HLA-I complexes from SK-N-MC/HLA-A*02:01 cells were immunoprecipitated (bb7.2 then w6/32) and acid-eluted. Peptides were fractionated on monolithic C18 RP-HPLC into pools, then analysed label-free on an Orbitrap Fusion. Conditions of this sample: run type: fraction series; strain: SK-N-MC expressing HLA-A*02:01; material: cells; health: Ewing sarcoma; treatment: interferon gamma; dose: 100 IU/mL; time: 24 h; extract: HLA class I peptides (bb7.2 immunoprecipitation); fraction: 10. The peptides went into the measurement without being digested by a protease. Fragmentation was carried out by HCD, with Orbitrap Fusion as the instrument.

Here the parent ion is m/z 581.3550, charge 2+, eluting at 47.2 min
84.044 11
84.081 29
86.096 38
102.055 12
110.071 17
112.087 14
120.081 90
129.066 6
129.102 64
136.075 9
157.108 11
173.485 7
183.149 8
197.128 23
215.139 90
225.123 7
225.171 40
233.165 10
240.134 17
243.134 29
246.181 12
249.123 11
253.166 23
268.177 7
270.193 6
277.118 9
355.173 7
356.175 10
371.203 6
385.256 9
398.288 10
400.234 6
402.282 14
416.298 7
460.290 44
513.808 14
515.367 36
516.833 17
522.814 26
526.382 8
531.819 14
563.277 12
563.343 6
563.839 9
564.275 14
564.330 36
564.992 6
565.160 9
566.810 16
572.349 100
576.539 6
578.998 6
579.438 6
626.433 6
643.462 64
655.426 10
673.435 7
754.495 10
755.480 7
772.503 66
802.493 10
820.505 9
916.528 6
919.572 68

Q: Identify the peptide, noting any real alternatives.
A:
1) ELFEKLRKV, confident

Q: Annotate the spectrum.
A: 84.04 [Imm-E-H2O], 84.08 [Imm-K-NH3], 86.10 [Imm-L/I], 102.06 [a1+], 112.09 [Imm-R-NH3], 120.08 [Imm-F], 215.14 [a2+], 225.12 [b2-H2O+], 243.13 [b2+], 246.18 [y2+], 249.12 [internal FE-CO], 270.19 [internal LR], 277.12 [internal FE], 385.26 [y3-NH3+], 398.29 [internal KLR], 402.28 [y3+], 460.29 [y7++], 513.81 [b8-H2O++], 515.37 [y4+], 516.83 [y8++], 522.81 [b8++], 526.38 [internal KLRK], 572.35 [prec-H2O++], 626.43 [y5-NH3+], 643.46 [y5+], 754.50 [y6-H2O+], 755.48 [y6-NH3+], 772.50 [y6+], 916.53 [b7+], 919.57 [y7+]

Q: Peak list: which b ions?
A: b2, b7 and b8.